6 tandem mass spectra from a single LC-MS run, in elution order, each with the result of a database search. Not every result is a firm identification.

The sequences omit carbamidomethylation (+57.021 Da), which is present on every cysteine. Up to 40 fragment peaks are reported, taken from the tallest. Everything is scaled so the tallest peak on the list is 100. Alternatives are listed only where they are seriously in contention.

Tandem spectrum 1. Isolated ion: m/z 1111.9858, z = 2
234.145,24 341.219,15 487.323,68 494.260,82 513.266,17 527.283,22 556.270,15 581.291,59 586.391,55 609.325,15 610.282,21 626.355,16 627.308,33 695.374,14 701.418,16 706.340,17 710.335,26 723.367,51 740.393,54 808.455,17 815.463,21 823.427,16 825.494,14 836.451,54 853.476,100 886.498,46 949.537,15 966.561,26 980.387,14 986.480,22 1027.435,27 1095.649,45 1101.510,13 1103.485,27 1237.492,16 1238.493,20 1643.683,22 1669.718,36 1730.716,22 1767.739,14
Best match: VATGQGEAEDAADYIESPYSK and a sodium ion in place of a proton (+21.982 Da), position not fixed by the fragments (confidence 0.40) or none of these (confidence 0.60)
Annotated peaks: 234.145 -> y2; 494.260 -> y4; 581.291 -> y5; 710.335 -> y6; 980.387 -> b10; 986.480 -> y8; 1101.510 -> y9; 1237.492 -> b13; 1238.493 -> b13 iso1

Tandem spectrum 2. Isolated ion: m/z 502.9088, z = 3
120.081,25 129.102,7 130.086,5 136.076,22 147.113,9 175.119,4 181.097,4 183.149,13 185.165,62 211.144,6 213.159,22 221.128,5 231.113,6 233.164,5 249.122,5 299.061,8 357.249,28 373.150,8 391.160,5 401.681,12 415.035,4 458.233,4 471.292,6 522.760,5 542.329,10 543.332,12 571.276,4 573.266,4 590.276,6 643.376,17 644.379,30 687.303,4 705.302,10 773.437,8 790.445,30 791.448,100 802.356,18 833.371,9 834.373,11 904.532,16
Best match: EFNISIPDDQAEK isolated at M+1 (confidence 0.99)
Annotated peaks: 120.081 -> immonium F; 129.102 -> y1-H2O; 130.086 -> y1-NH3; 147.113 -> y1; 249.122 -> a2; 373.150 -> b3-H2O; 391.160 -> b3; 401.681 -> y7++; 573.266 -> b5-H2O; 590.276 -> y5; 705.302 -> y6; 802.356 -> y7

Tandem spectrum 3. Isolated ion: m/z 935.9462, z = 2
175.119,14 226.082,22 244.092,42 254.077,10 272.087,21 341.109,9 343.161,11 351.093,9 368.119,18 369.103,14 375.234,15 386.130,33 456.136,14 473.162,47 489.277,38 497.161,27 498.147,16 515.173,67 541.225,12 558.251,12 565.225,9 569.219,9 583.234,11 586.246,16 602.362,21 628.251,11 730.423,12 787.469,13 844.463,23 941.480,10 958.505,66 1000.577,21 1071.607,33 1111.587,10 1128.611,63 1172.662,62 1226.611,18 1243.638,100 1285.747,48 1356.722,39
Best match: (fo)-DQNEIDGLNNQINSLR (confidence 0.35) or none of these (confidence 0.65)
Annotated peaks: 175.119 -> y1; 244.092 -> a2; 254.077 -> b2-H2O; 272.087 -> b2; 368.119 -> b3-H2O; 369.103 -> b3-NH3; 375.234 -> y3; 386.130 -> b3; 489.277 -> y4; 497.161 -> b4-H2O; 498.147 -> b4-NH3; 515.173 -> b4; 602.362 -> y5; 628.251 -> b5; 730.423 -> y6; 844.463 -> y7; 941.480 -> y8-NH3; 958.505 -> y8; 1111.587 -> y10-NH3; 1128.611 -> y10; 1226.611 -> y11-NH3; 1243.638 -> y11; 1356.722 -> y12

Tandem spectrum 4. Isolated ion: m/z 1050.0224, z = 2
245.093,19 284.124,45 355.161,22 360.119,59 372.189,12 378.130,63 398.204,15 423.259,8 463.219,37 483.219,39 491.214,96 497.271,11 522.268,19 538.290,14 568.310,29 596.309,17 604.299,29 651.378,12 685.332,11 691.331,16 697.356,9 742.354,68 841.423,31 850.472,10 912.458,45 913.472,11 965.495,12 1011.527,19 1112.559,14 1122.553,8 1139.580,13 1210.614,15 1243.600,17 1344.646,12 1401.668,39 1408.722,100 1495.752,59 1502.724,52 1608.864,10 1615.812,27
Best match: (fo)-FSDLLSPTAQVAVGYNFNK (confidence 0.70) or FS(fo)DLLSPTAQVAVGYNFNK (confidence 0.15)
Annotated peaks for the leading candidate: 245.093 -> b2-H2O; 360.119 -> b3-H2O; 378.130 -> b3; 398.204 -> internal PTAQ; 463.219 -> a4; 491.214 -> b4; 497.271 -> internal PTAQV; 522.268 -> y4; 568.310 -> internal PTAQVA; 604.299 -> b5; 685.332 -> y5; 691.331 -> b6; 742.354 -> y6; 841.423 -> y7; 912.458 -> y8; 1011.527 -> y9; 1122.553 -> y10-NH3; 1139.580 -> y10; 1210.614 -> y11; 1408.722 -> y13; 1495.752 -> y14

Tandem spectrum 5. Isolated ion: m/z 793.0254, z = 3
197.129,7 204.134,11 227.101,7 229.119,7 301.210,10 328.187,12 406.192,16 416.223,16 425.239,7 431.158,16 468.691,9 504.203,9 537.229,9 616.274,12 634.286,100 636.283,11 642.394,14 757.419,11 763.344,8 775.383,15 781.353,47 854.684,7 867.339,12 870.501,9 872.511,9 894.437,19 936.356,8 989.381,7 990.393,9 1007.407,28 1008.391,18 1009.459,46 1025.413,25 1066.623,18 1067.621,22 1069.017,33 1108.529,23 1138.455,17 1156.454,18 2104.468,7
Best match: N(deam)TTGSGYNASAMLVDLFPMSDGK (confidence 0.75) or NTTGSGYN(deam)ASAMLVDLFPMSDGK (confidence 0.20)
Annotated peaks for the leading candidate: 204.134 -> y2; 229.119 -> internal DL; 328.187 -> internal LVD; 406.192 -> y4; 431.158 -> internal PMSD; 537.229 -> y5; 616.274 -> y6-H2O; 634.286 -> y6; 763.344 -> y7-H2O; 781.353 -> y7; 867.339 -> b9; 894.437 -> y8; 1007.407 -> b11-H2O; 1008.391 -> b11-NH3; 1009.459 -> y9; 1025.413 -> b11; 1108.529 -> y10; 1156.454 -> b12

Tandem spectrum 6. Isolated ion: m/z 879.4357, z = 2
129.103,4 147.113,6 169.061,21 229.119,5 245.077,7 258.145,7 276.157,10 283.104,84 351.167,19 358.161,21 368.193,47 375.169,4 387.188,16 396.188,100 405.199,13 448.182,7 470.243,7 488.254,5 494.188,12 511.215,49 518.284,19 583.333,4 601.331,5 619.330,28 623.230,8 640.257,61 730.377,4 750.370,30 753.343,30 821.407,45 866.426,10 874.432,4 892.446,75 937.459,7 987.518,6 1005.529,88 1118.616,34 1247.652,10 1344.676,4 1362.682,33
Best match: AD(-h2o)NIDEIIAAMTLEEK (confidence 0.90)
Annotated peaks: 129.103 -> y1-H2O; 147.113 -> y1; 169.061 -> b2; 229.119 -> internal ID; 245.077 -> internal DE; 258.145 -> y2-H2O; 276.157 -> y2; 283.104 -> b3; 358.161 -> internal IDE; 368.193 -> a4; 375.169 -> internal AAMT; 387.188 -> y3-H2O; 396.188 -> b4; 405.199 -> y3; 494.188 -> b5-NH3; 511.215 -> b5; 518.284 -> y4; 619.330 -> y5; 623.230 -> b6-NH3; 640.257 -> b6; 750.370 -> y6; 753.343 -> b7; 821.407 -> y7; 866.426 -> b8; 874.432 -> y8-H2O; 892.446 -> y8; 937.459 -> b9; 987.518 -> y9-H2O; 1005.529 -> y9; 1118.616 -> y10; 1247.652 -> y11; 1344.676 -> y12-H2O; 1362.682 -> y12

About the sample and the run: Sample species: Segatella baroniae B14. Experimental condition: strain: B14; material: cells; medium: M2-B. Proteins were digested with trypsin. Recorded with HCD fragmentation (instrument: Q Exactive HF).